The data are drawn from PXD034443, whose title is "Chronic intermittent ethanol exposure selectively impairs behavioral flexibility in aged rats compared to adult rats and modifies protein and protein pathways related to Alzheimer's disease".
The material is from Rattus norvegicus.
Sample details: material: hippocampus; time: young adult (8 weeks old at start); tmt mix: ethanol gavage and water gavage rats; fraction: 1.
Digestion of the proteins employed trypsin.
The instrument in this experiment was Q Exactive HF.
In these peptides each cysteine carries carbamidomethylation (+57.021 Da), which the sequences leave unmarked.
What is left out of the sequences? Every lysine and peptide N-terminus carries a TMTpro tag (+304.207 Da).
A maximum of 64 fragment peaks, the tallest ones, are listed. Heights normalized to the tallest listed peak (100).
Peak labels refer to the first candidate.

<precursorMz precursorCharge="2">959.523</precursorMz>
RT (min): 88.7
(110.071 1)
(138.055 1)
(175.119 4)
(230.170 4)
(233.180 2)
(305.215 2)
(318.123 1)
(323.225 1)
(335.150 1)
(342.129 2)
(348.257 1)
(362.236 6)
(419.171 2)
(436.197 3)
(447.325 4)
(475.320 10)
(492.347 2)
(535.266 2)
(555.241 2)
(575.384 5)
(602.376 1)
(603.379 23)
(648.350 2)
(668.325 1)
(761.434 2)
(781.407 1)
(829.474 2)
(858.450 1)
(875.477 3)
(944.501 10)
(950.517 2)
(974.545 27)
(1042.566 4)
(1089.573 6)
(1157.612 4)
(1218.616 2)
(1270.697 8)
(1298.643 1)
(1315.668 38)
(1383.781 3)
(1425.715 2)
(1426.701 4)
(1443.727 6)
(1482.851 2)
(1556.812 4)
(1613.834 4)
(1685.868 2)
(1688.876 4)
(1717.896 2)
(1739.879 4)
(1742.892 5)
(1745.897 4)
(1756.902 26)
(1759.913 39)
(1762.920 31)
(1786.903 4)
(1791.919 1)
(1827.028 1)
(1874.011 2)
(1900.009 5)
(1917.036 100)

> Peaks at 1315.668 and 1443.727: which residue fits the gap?
The spacing comes out at 128.059. That corresponds to glutamine (Q), residue mass 128.059.

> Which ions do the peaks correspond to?
1315.668 y11+
974.545 y8+
603.379 b3+
475.320 b2+
944.501 b6+
1270.697 b9+
362.236 b1+
1089.573 y9+
1443.727 y12+
575.384 a3+
1157.612 b8+
175.119 y1+
1556.812 y13+
447.325 a2+
1426.701 y12-NH3+
875.477 y7+
436.197 y3+
1383.781 b10+
305.215 whole tag
950.517 precursor-H2O++
648.350 y5+
829.474 b5+
419.171 y3-NH3+
535.266 y4+
1218.616 y10+
761.434 y6+
1482.851 b11+
1425.715 y12-H2O+
555.241 internal PEDVN
342.129 internal PED
318.123 y2-NH3+
858.450 y7-NH3+
668.325 internal PEDVNL
1298.643 y11-NH3+
335.150 y2+

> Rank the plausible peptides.
GLQPEDVNLLVTCR 99%

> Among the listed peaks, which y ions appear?
y1, y2, y3, y4, y5, y6, y7, y8, y9, y10, y11, y12 and y13.

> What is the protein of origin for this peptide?
Sodium/myo-inositol cotransporter (Slc5a3, A0A8I6GM79), residues 597 to 610.

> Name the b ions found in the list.
b1, b2, b3, b5, b6, b8, b9, b10 and b11.